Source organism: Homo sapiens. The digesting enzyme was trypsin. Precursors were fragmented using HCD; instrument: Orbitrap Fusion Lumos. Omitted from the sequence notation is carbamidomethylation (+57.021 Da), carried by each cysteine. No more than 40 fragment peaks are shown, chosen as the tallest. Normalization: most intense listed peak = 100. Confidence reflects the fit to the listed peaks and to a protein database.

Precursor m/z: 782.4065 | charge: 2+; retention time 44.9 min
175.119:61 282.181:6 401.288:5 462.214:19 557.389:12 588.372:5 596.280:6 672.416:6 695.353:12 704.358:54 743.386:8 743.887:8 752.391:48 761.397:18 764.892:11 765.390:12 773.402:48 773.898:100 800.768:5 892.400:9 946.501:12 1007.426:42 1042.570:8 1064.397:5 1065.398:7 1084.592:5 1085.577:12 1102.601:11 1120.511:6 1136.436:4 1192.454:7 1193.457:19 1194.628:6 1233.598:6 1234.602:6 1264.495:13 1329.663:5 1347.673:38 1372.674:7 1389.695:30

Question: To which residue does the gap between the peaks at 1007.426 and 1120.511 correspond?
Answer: The two peaks differ by 113.085; this matches leucine or isoleucine (L/I), residue mass 113.084.

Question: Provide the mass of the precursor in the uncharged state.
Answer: A neutral mass of 1562.798 Da follows from (m/z − 1.00728) × 2.

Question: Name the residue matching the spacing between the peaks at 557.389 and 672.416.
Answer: It works out to 115.027, which fits aspartate (D) (residue mass 115.027).

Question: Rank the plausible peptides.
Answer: SSMRPGFEDIIRR
Conf.: confident
Alternatives: none found

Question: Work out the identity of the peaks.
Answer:
* 175.119 = y1
* 462.214 = b4
* 557.389 = y4
* 672.416 = y5
* 695.353 = b12²⁺
* 773.402 = precursor-H2O²⁺
* 773.898 = precursor-NH3²⁺
* 892.400 = b8
* 1007.426 = b9
* 1084.592 = y9-H2O
* 1085.577 = y9-NH3
* 1102.601 = y9
* 1120.511 = b10
* 1233.598 = b11
* 1234.602 = b11 iso1
* 1372.674 = b12-NH3
* 1389.695 = b12

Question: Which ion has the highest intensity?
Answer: It is precursor-NH3²⁺ at m/z 773.898: the whole peptide after loss of ammonia.

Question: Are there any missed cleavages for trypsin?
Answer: 1, on the C-terminal side of R12.

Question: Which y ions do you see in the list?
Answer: y1, y4, y5 and y9.

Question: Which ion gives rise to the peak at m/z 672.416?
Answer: The ion at m/z 672.416 is y5, corresponding to the last 5 residues (DIIRR), charge 1+.